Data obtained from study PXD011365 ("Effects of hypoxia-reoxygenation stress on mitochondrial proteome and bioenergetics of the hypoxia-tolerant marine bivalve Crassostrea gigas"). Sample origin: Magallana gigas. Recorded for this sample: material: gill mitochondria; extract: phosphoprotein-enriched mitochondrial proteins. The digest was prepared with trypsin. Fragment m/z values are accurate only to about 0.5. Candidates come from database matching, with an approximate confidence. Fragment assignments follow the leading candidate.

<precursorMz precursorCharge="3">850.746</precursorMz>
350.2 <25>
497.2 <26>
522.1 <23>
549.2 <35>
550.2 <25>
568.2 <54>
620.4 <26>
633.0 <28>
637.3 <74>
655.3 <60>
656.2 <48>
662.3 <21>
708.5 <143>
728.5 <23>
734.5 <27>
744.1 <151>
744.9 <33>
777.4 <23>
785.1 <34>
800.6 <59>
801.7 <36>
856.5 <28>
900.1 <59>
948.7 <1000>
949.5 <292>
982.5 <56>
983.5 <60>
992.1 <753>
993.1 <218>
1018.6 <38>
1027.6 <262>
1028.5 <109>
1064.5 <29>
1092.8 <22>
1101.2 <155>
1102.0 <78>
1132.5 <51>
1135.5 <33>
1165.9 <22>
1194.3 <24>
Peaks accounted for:
982.5 → y9
708.5 → y13²⁺
744.1 → y14²⁺
800.6 → y15²⁺
900.1 → y17²⁺
948.7 → y18²⁺
992.1 → y19²⁺
1027.6 → y20²⁺
1101.2 → y21²⁺
350.2 → b3
497.2 → b4
568.2 → b5
655.3 → b6
1064.5 → b10
1135.5 → b11
785.1 → b15²⁺
637.3 → b6-H2O
Leading candidate: YGEFASPAQLAPHAQPSSSVNTYK (very likely)
Modifications: none
Molecular formula: C114H168N30O37
Cleavages seen: 9 of 23
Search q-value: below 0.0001
Neutral mass: 2549.216 Da
Residues the ladder does not order: Y1-E3, A8-Q9, P12-Q15, P16-K24